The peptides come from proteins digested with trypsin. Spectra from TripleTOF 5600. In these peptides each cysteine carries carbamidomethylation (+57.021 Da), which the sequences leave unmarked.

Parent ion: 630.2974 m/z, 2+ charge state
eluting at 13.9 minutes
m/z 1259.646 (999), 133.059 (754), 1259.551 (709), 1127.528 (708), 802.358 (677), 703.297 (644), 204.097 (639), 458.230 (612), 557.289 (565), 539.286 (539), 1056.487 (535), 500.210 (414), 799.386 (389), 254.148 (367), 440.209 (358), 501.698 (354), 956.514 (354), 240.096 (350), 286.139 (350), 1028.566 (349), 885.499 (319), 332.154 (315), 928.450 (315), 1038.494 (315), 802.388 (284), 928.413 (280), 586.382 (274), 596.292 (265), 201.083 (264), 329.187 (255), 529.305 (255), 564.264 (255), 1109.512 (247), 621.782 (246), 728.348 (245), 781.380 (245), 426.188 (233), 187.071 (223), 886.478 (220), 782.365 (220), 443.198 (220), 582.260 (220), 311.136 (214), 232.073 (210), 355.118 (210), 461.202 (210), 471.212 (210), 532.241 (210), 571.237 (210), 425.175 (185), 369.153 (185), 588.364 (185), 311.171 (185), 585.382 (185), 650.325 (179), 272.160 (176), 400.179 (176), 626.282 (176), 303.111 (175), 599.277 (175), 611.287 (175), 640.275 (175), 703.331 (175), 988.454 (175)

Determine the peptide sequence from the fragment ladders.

The precursor m/z of 630.2974 at charge 2+ translates to a neutral mass of 1258.580 Da.

y ladder as read from the C-terminus, with water plus a proton (19.018) as the base:
y1 133.059: +114.041 = N
y2 204.097: +71.038 = A
y3 332.154: +128.057 = Q
y4 461.202: +129.048 = E
y5 532.241: +71.039 = A
y7 703.297: +171.056 = a gap that could be G + N
y8 802.358: +99.061 = V
Whole peptide (MH+) minus the last y ion: 457.23 = an unassigned stretch

b ladder, starting at 1.007 for a proton, read from the N-terminus:
b? 272.160: +271.153 = an unassigned stretch
b? 329.187: +57.027 = G
b? 458.230: +129.043 = E
b? 557.289: +99.059 = V
b? 728.348: +171.059 = a gap that could be G + N
b? 799.386: +71.038 = A
b? 1056.487: +257.101 = a gap that could be A + W, or C(+57.02) + P, or E + Q
b? 1127.528: +71.041 = A
From the last b ion to the whole peptide (MH+ - H2O): 114.05 = N

What the steps support is <271.153>GEV<171.059>AEQAN; they leave the rest open.

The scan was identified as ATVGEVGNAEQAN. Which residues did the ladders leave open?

271.153 = ATV (calculated 271.153)
171.059 = GN (calculated 171.064)
The peptide's calculated mass is 1258.579 Da.

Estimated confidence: near certain
Fragment ions:
133.06	y1
204.10	y2
332.15	y3
461.20	y4
532.24	y5
703.30	y7
802.36	y8
988.45	y10
272.16	b3
329.19	b4
458.23	b5
557.29	b6
728.35	b8
799.39	b9
928.45	b10
1056.49	b11
1127.53	b12
187.07	y2-NH3
443.20	y4-H2O
254.15	b3-H2O
311.17	b4-H2O
440.21	b5-H2O
539.29	b6-H2O
596.29	b7-H2O
781.38	b9-H2O
782.37	b9-NH3
1038.49	b11-H2O
1109.51	b12-H2O
621.78	prec-NH3²⁺
201.08	internal AE
286.14	internal VGE
400.18	internal EVGN